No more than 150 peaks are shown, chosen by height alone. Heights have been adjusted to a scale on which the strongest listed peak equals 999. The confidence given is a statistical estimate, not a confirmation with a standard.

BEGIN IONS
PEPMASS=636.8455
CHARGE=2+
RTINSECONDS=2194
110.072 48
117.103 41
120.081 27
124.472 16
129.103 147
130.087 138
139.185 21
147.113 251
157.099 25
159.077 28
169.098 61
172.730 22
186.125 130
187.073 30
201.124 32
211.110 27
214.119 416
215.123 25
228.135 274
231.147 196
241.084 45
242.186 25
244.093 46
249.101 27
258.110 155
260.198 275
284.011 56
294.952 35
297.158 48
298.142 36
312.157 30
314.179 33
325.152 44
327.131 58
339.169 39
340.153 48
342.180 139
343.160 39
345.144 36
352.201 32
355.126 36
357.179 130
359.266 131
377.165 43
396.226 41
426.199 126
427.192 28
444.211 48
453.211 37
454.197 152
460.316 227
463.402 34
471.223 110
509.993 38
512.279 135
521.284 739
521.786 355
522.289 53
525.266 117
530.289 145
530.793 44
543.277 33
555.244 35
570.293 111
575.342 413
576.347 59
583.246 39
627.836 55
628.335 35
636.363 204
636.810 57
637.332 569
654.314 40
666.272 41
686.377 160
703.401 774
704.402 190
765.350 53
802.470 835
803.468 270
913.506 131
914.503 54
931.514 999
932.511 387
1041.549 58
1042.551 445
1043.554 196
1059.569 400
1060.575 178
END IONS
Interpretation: GGVQEVQDTVLK
Confidence: confident
PTMs: none; Calculated monoisotopic mass: 1271.6721 Da; Mass error: +3.4 ppm; Bonds covered: 9 of 11; Protein: Neurotrophin receptor-interacting factor homolog (ZNF274, Q96GC6); Position in protein: 373-384; Species: Homo sapiens
Ion assignments: y1-H2O (129.103); y1-NH3 (130.087); y1 (147.113); int GV (157.099); a3 (186.125); int TV (201.124); b3 (214.119); b3 iso1 (215.123); int VQ (228.135); y2-H2O (242.186); int QD (244.093); int QE (258.110); y2 (260.198); b4-NH3 (325.152); int QDT-H2O (327.131); int VQE-H2O (339.169); b4 (342.180); int VQD (343.160); int QDT (345.144); y6++ (352.201); int VQE (357.179); y3 (359.266); int VQDT (444.211); b5-H2O (453.211); b5-NH3 (454.197); y4 (460.316); b5 (471.223); y9-H2O++ (521.284); y9-H2O++ iso1 (521.786); y9-H2O++ iso2 (522.289); y9++ (530.289); y9++ iso1 (530.793); b6 (570.293); y5 (575.342); y5 iso1 (576.347); precursor-H2O++ (627.836); precursor-H2O++ iso1 (628.335); y6-NH3 (686.377); y6 (703.401); y6 iso1 (704.402); y7 (802.470); y7 iso1 (803.468); y8-H2O (913.506); y8-H2O iso1 (914.503); y8 (931.514); y8 iso1 (932.511); y9-H2O (1041.549); y9-NH3 (1042.551); y9-NH3 iso1 (1043.554); y9 (1059.569); y9 iso1 (1060.575)

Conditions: This sample is of Homo sapiens origin. Method used for fragmentation: HCD.